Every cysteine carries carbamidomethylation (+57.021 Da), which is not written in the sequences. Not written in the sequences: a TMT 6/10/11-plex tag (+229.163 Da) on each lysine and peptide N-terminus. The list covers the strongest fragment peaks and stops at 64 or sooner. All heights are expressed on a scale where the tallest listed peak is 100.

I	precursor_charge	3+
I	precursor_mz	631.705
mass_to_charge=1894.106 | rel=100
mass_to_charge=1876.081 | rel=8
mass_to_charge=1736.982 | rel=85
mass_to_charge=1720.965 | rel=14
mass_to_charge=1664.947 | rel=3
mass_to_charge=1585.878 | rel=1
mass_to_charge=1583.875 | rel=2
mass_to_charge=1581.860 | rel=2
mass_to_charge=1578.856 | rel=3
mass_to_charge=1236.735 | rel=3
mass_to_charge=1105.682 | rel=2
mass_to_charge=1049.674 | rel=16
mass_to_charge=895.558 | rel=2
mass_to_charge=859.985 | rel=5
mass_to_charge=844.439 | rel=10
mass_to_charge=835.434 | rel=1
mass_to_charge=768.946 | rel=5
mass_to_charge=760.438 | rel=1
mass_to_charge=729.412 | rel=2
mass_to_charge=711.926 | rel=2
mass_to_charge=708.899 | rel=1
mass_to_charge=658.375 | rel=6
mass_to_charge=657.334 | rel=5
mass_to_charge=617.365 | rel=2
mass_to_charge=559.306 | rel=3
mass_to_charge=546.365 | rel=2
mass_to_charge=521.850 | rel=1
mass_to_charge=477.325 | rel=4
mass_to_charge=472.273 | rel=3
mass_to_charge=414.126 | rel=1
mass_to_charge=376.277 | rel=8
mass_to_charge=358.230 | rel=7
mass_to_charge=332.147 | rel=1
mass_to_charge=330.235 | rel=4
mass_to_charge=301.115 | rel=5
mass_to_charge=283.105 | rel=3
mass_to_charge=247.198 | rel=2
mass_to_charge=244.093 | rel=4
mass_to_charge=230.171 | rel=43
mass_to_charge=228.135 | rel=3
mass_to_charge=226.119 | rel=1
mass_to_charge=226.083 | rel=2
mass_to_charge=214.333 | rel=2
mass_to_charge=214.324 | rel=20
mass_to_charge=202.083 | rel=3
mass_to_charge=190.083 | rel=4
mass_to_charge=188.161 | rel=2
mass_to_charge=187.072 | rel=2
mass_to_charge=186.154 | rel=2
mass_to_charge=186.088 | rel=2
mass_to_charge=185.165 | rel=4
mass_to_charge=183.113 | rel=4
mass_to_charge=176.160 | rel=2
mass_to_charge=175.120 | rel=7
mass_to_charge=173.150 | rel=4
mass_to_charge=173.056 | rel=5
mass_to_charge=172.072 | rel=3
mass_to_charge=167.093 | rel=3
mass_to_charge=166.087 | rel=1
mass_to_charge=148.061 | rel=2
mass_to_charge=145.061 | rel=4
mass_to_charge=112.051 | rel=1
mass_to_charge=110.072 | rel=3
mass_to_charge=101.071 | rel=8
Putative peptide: QNSVADTNKTK, 90%
Modifications: only the fixed ones
Chemical formula: C72[13C]12H144N19[15N]3O26
Cleavages seen: 8 of 10
From protein: Phosphatidylinositol-3-phosphate phosphatase MTMR1 (MTMR1, Q13613)
Organism: Homo sapiens
Precursor neutral mass: 1892.093 Da
Residues whose order the peaks leave open: T7-K9
Peak annotations: y1 (376.277); y2 (477.325); y5 (1049.674); b1 (358.230); b2 (472.273); b3 (559.306); b4 (658.375); b5 (729.412); b6 (844.439); b9²⁺ (708.899); a1 (330.235); imm(Q) (101.071); intact tag (230.171)

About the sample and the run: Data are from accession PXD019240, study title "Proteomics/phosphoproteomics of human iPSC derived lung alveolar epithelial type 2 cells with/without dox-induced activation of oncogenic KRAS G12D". The specimen is from Homo sapiens. Conditions of this sample: strain: iPSC line with NKX2-1 GFP and SFTPC tdTomato reporters; material: iPSC-derived alveolar epithelial type 2 cells; genotype: doxycycline-inducible KRAS G12D in AAVS1; extract: whole proteome; tmt mix: doxycycline vs vehicle. The protease used was trypsin. MS used: Q Exactive HF-X. The software merged each recognised isotope cluster into one peak at charge 1.